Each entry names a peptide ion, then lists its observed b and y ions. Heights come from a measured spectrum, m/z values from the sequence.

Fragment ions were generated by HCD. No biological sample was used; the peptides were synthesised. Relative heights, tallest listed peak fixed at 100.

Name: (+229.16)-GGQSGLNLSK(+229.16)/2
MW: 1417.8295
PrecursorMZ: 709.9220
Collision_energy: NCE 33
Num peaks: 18
287.192 26 b1
344.213 25 b2
376.276 100 y1
463.308 88 y2
472.272 48 b3
559.304 38 b4
576.392 45 y3
616.325 42 b5
690.435 49 y4
729.409 55 b6
803.519 22 y5
843.452 80 b7
860.540 42 y6
947.572 56 y7
956.536 69 b8
1043.568 47 b9
1075.631 11 y8
1132.652 24 y9

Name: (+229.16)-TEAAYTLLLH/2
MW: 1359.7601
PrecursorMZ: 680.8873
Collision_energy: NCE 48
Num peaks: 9
156.077 100 y1
269.161 9 y2
331.218 8 b1
460.260 26 b2
531.298 45 b3
602.335 73 b4
765.398 44 b5
866.446 28 b6
979.530 2 b7

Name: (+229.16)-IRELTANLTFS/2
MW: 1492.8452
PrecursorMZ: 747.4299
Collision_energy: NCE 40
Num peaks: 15
253.118 12 y2
343.254 12 b1
421.768 6 b5++
457.287 12 b6++
499.355 4 b2
514.309 100 b7++
570.851 19 b8++
621.374 8 b9++
628.398 3 b3
741.482 1 b4
842.530 6 b5
913.567 11 b6
1027.610 51 b7
1140.694 6 b8
1241.741 3 b9

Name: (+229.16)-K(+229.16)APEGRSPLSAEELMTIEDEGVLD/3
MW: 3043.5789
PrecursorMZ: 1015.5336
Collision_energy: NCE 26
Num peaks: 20
247.129 94 y2
346.197 11 y3
442.784 11 b4++
532.261 11 y5
592.861 11 b7++
658.465 11 b2
697.930 22 b9++
776.331 17 y7
776.964 11 b11++
841.486 22 b12++
906.007 39 b13++
962.549 78 b14++
1028.069 100 b15++
1078.593 72 b16++
1135.135 67 b17++
1199.656 67 b18++
1257.170 39 b19++
1321.691 44 b20++
1350.202 83 b21++
1399.736 72 b22++

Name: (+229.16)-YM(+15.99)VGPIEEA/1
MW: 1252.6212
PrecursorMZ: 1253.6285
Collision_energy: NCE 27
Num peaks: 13
348.140 2 y3
393.234 31 b1
540.269 56 b2
558.277 11 y5
615.298 12 y6
639.337 100 b3
696.359 61 b4
714.367 9 y7
793.412 2 b5
861.402 13 y8
906.496 52 b6
1035.538 44 b7
1164.581 56 b8

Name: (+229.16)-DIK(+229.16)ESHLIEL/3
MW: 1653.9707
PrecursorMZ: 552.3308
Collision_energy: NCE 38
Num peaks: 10
132.102 3 y1
261.145 1 y2
345.197 2 b1
408.273 3 b3++
472.794 12 b4++
516.310 55 b5++
584.840 100 b6++
641.382 20 b7++
697.924 3 b8++
762.445 1 b9++

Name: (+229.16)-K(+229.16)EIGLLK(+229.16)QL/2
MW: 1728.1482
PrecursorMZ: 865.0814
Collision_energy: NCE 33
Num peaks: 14
587.428 33 b1
617.418 31 y3
716.471 40 b2
730.502 16 y4
735.505 100 b7++
799.534 99 b8++
829.555 29 b3
843.586 8 y5
886.576 9 b4
900.608 29 y6
999.660 19 b5
1013.692 20 y7
1112.744 18 b6
1142.735 23 y8

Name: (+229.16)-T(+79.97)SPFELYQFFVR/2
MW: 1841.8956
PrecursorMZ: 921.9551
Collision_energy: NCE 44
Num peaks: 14
175.119 100 y1
274.187 13 y2
411.184 15 b1
421.256 15 y3
498.216 5 b2
568.324 15 y4
696.383 12 y5
859.446 13 y6
871.380 12 b5
972.530 24 y7
1101.573 9 y8
1248.641 9 y9
1345.694 18 y10
1432.726 8 y11